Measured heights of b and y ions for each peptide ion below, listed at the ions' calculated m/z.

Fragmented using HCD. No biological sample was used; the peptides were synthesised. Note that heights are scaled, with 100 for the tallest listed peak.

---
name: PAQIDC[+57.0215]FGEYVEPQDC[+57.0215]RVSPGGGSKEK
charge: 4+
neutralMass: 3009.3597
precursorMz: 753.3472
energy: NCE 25
mz: [147.113, 169.097, 276.155, 297.156, 380.203, 404.250, 410.240, 421.215, 423.719, 525.267, 534.595, 577.609, 605.325, 610.632, 631.320, 662.347, 664.986, 685.297, 688.833, 727.008, 759.400, 776.030, 801.389, 829.374, 832.366, 846.432, 865.910, 889.387, 915.444, 996.976, 1018.430, 1061.497, 1090.008, 1126.491, 1181.493, 1261.632, 1280.562, 1409.604]
int: [1, 1, 1, 5, 5, 1, 6, 1, 1, 5, 37, 3, 1, 1, 4, 1, 4, 6, 4, 1, 5, 1, 100, 1, 6, 1, 39, 4, 24, 12, 27, 2, 3, 1, 14, 1, 3, 3]
label: ["y1", "b2", "y2", "b3", "y8++", "y3", "b4", "y12+++", "y9++", "b5", "y15+++", "y16+++", "y6", "y17+++", "y12++", "y7", "y18+++", "b6", "y13++", "y20+++", "y8", "y21+++", "y15++", "y22+++", "b7", "y9", "y16++", "b8", "y17++", "y18++", "b9", "y19++", "y20++", "b19++", "b10", "y12", "b11", "b12"]

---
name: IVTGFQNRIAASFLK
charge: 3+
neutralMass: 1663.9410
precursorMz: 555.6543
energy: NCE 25
mz: [147.113, 213.160, 260.197, 314.207, 515.296, 518.297, 565.334, 574.333, 636.372, 647.867, 676.378, 726.902, 776.436]
int: [1, 13, 1, 1, 1, 1, 1, 2, 1, 4, 9, 100, 14]
label: ["y1", "b2", "y2", "b3", "b9++", "b5", "y5", "y10++", "y6", "y11++", "y12++", "y13++", "y14++"]

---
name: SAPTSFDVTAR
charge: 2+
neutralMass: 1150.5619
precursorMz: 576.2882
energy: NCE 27
mz: [159.076, 175.119, 246.156, 256.129, 347.204, 354.687, 357.177, 398.203, 444.209, 446.272, 448.727, 497.254, 532.772, 561.299, 591.277, 708.367, 795.400, 805.373, 896.447, 906.420, 993.500]
int: [3, 1, 1, 1, 2, 1, 1, 1, 1, 3, 1, 100, 1, 4, 1, 5, 15, 1, 9, 3, 7]
label: ["b2", "y1", "y2", "b3", "y3", "y6++", "b4", "y7++", "b5", "y4", "y8++", "y9++", "y10++", "y5", "b6", "y6", "y7", "b8", "y8", "b9", "y9"]

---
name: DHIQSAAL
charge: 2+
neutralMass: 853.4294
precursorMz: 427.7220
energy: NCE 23
mz: [132.102, 203.139, 253.093, 291.138, 326.656, 361.208, 362.175, 366.177, 494.236, 581.268, 652.305, 723.342]
int: [79, 43, 8, 3, 13, 4, 4, 13, 11, 19, 56, 100]
label: ["y1", "y2", "b2", "b5++", "b6++", "y4", "b7++", "b3", "b4", "b5", "b6", "b7"]

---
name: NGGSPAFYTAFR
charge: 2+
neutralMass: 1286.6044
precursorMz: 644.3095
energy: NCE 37
mz: [172.072, 175.119, 229.093, 316.125, 322.187, 393.224, 484.215, 486.751, 494.272, 657.336, 804.404, 875.441, 972.494, 1059.526, 1116.547, 1173.569]
int: [42, 21, 28, 8, 5, 7, 1, 5, 22, 39, 53, 39, 100, 11, 8, 3]
label: ["b2", "y1", "b3", "b4", "y2", "y3", "b6", "y8++", "y4", "y5", "y6", "y7", "y8", "y9", "y10", "y11"]

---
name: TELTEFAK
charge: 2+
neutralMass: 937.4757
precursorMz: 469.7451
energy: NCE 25
mz: [147.113, 218.150, 231.098, 344.182, 354.700, 365.218, 445.229, 494.261, 595.309, 708.393, 837.435]
int: [7, 3, 70, 7, 3, 5, 2, 7, 33, 100, 9]
label: ["y1", "y2", "b2", "b3", "y6++", "y3", "b4", "y4", "y5", "y6", "y7"]

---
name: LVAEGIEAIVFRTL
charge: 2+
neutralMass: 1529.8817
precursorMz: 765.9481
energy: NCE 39
mz: [132.102, 213.160, 284.197, 389.251, 413.239, 536.319, 635.388, 748.472, 819.509, 948.551, 1061.635, 1118.657, 1247.699, 1318.737]
int: [11, 100, 62, 15, 14, 34, 44, 26, 69, 66, 20, 57, 30, 65]
label: ["y1", "b2", "b3", "y3", "b4", "y4", "y5", "y6", "y7", "y8", "y9", "y10", "y11", "y12"]

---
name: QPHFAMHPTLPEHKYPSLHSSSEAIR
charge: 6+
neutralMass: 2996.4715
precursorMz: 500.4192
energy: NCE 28
mz: [144.605, 175.119, 180.124, 226.119, 288.203, 359.240, 363.178, 375.193, 395.207, 425.195, 443.723, 488.283, 492.260, 537.946, 543.781, 551.277, 575.315, 580.787, 581.283, 592.307, 613.311, 651.006, 662.347, 673.839, 684.688, 717.039, 737.886, 749.379, 750.374, 886.438, 1183.607]
int: [3, 48, 11, 3, 79, 100, 4, 2, 6, 3, 15, 14, 28, 26, 5, 4, 26, 16, 13, 53, 28, 4, 22, 29, 6, 12, 7, 30, 14, 7, 3]
label: ["y2++", "y1", "y3++", "b2", "y2", "y3", "b3", "y7++", "y11+++", "b7++", "y8++", "y4", "y13+++", "y14+++", "y10++", "b14+++", "y5", "b10++", "b5", "y11++", "y16+++", "y17+++", "y6", "y12++", "y18+++", "y19+++", "y13++", "y7", "b19+++", "y8", "y11"]

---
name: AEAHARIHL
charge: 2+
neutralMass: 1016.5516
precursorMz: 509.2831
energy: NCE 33
mz: [132.102, 201.087, 269.161, 272.124, 318.664, 373.725, 375.206, 382.245, 409.183, 409.243, 443.736, 473.764, 480.220, 538.346, 609.383, 636.321, 746.442, 749.405, 817.479, 886.464, 946.522]
int: [5, 58, 31, 7, 7, 83, 6, 4, 14, 77, 43, 22, 6, 22, 100, 35, 57, 35, 64, 8, 4]
label: ["y1", "b2", "y2", "b3", "b6++", "y6++", "b7++", "y3", "b4", "y7++", "b8++", "y8++", "b5", "y4", "y5", "b6", "y6", "b7", "y7", "b8", "y8"]

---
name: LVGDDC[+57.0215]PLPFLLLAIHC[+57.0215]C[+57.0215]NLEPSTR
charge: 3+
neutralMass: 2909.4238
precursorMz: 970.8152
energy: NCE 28
mz: [175.119, 213.160, 270.181, 276.167, 363.199, 385.208, 460.251, 500.235, 589.294, 637.274, 660.266, 693.816, 702.378, 729.335, 757.319, 785.877, 816.421, 842.419, 870.403, 887.982, 898.961, 972.495, 976.452, 1021.022, 1077.564, 1114.524, 1126.090, 1136.482, 1206.105, 1227.608, 1263.619, 1273.541, 1321.132, 1340.692, 1349.643, 1386.625, 1457.662, 1570.746, 1683.831]
int: [3, 39, 7, 1, 1, 11, 26, 15, 6, 8, 16, 3, 1, 7, 2, 5, 2, 9, 7, 1, 6, 3, 4, 78, 8, 1, 100, 10, 20, 1, 13, 15, 5, 3, 43, 6, 6, 3, 2]
label: ["y1", "b2", "b3", "y2", "y3", "b4", "y4", "b5", "y5", "y10++", "b6", "y11++", "y6", "y12++", "b7", "y13++", "y7", "y14++", "b8", "b16++", "y15++", "y16++", "y8", "y17++", "y18++", "b10", "y19++", "y9", "y20++", "b11", "y21++", "y10", "y22++", "b12", "y23++", "y11", "y12", "y13", "y14"]

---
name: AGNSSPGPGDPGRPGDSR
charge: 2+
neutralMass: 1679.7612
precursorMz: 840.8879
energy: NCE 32
mz: [175.119, 262.151, 514.226, 531.252, 624.292, 632.805, 719.837, 840.348, 1150.524, 1247.576, 1419.625]
int: [2, 100, 2, 15, 7, 17, 3, 91, 8, 3, 28]
label: ["y1", "y2", "b6", "y5", "b14++", "y13++", "y15++", "b10", "b13", "b14", "b16"]

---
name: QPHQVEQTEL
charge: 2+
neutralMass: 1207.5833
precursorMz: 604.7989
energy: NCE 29
mz: [132.102, 226.119, 261.145, 360.177, 362.192, 363.178, 424.206, 474.730, 490.251, 491.236, 539.252, 590.305, 619.293, 719.347, 847.406, 948.453, 983.479, 1077.496]
int: [96, 8, 58, 25, 57, 26, 59, 84, 13, 19, 31, 48, 7, 95, 100, 75, 4, 41]
label: ["y1", "b2", "y2", "b6++", "y3", "b3", "b7++", "b8++", "y4", "b4", "b9++", "b5", "y5", "b6", "b7", "b8", "y8", "b9"]

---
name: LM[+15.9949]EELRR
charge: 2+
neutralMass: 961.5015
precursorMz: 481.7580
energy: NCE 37
mz: [175.119, 261.127, 287.177, 351.698, 444.304, 573.347, 702.389]
int: [100, 8, 41, 11, 16, 10, 21]
label: ["y1", "b2", "y4++", "y5++", "y3", "y4", "y5"]